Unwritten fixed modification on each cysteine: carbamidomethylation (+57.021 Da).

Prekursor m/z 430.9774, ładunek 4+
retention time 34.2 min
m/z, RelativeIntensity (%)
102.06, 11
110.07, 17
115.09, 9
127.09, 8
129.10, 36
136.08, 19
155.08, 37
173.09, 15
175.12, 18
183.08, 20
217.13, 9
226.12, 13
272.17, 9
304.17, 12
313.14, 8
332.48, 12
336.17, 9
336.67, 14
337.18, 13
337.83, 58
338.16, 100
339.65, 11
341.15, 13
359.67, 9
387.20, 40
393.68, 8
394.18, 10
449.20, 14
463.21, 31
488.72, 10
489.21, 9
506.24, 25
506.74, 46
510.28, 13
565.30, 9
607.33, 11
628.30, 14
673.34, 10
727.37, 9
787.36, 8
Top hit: QAASEKESCITQLKK, 0.60
Explained peaks:
* 129.10 = y1-H2O
* 183.08 = b2-NH3
* 341.15 = b4-NH3
* 102.06 = imm(E)

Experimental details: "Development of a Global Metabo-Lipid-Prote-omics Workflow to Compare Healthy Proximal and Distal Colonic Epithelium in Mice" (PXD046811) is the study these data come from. Species sampled: Mus musculus. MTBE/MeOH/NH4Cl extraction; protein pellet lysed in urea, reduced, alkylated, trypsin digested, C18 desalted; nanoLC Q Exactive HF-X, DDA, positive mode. Conditions of this sample: genotype: wild type; health: healthy. Protein cleavage by trypsin. Instrument = Q Exactive HF-X; fragmentation = HCD.